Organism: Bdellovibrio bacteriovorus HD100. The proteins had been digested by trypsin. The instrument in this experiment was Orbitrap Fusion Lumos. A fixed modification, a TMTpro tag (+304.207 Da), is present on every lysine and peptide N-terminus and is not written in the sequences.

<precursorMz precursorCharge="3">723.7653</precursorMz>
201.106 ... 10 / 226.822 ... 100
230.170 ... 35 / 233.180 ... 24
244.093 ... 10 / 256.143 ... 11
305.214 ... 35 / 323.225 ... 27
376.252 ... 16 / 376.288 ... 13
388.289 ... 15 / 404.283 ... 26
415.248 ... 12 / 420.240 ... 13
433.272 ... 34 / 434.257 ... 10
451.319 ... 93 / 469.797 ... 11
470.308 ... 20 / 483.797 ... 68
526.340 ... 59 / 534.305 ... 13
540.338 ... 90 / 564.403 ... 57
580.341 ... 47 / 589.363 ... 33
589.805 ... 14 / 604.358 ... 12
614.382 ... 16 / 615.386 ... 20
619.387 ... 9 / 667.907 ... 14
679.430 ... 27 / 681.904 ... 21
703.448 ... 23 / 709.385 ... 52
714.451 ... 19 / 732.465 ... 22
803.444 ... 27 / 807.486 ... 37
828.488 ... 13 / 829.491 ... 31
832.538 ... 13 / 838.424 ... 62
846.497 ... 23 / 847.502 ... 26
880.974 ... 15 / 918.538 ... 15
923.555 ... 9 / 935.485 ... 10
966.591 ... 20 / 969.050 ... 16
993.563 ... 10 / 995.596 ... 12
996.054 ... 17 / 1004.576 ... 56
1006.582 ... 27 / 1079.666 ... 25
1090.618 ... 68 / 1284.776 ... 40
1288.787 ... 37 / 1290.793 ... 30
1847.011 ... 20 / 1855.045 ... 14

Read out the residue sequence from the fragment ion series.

The uncharged mass of the precursor at m/z 723.7653 (3+) is 2168.274 Da.

y ladder (C-terminus first), start = water + proton (19.018):
y1 451.319: +432.301 = K(+304.21)
y2 564.403: +113.084 = L/I
y3 679.430: +115.027 = D
y4 807.486: +128.056 = Q
y5 993.563: +186.077 = W
y6 1090.618: +97.055 = P
Interval from the last y ion to the full peptide (MH+): 1078.66 = unidentified residues

The b ladder begins at 1.007 (a proton) and is read from the N-terminus:
b1 420.240: +419.233 = D with the terminal +304.21
b3 966.591: +546.351 = a gap that may be K(+304.21) + N (this step gives no order)
b4 1079.666: +113.075 = L/I

Reading, N- to C-terminus: D<gap 546.351>LPWQDLK (unresolved stretches are given as masses). Read L as L or I.

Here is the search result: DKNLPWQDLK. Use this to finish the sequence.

546.351 = K(+304.21)N (calculated 546.345)
The peptide's calculated mass is 2168.278 Da.

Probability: 0.99
Ions assigned: 451.319 -> y1, 564.403 -> y2, 679.430 -> y3, 807.486 -> y4, 993.563 -> y5, 1090.618 -> y6, 420.240 -> b1, 966.591 -> b3, 483.797 -> b3 2+, 1079.666 -> b4, 540.338 -> b4 2+, 681.904 -> b6 2+, 803.444 -> b8 2+, 305.214 -> intact tag